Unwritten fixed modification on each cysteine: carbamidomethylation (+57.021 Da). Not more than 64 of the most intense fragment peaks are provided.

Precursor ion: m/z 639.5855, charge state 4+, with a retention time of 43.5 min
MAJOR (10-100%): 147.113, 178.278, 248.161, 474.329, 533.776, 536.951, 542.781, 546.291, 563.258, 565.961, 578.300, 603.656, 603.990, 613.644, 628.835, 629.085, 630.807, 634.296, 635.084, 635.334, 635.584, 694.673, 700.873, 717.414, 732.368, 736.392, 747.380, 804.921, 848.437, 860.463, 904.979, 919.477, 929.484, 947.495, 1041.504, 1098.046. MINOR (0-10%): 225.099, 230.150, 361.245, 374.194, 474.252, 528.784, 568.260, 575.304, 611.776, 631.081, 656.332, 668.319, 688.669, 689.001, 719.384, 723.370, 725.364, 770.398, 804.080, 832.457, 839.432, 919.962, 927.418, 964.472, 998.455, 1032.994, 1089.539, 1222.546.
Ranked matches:
- (+43.01)-YRAEALLSHAPRLDSDGADLLTK (confidence 0.45)
Measured neutral mass: 2554.313 Da
Fragment ions: y1 at 147.113; int. SH at 225.099; y2-H2O at 230.150; y2 at 248.161; y3 at 361.245; b6++ at 374.194; b8++ at 474.252; y4 at 474.329; b9-H2O++ at 533.776; y15+++ at 536.951; b9++ at 542.781; b14+++ at 546.291; b4 at 563.258; y16+++ at 565.961; b15+++ at 575.304; b10++ at 578.300; y17+++ at 603.656; y17+++ isotope at 603.990; b16+++ at 613.644; b5 at 634.296; prec-H2O++++ at 635.084; prec-NH3++++ at 635.334; prec-NH3++++ isotope at 635.584; b18+++ at 656.332; b19+++ at 694.673; y13++ at 700.873; y7 at 717.414; a6 at 719.384; b20+++ at 732.368; y14++ at 736.392; b6 at 747.380; y15++ at 804.921; y16-H2O++ at 839.432; y16++ at 848.437; b7 at 860.463; y17++ at 904.979; y9 at 919.477; b16++ at 919.962; b8-H2O at 929.484; b8 at 947.495; b19-NH3++ at 1032.994; b19++ at 1041.504; b20-NH3++ at 1089.539; b20++ at 1098.046

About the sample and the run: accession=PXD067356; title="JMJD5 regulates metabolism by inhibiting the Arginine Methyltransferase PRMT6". Species in the dataset: Homo sapiens and Mus musculus. Recorded for this sample: genotype: JMJD5 wild type. Digestion protease: trypsin. Peptides were fragmented with HCD and the spectra were recorded on Orbitrap Fusion Lumos.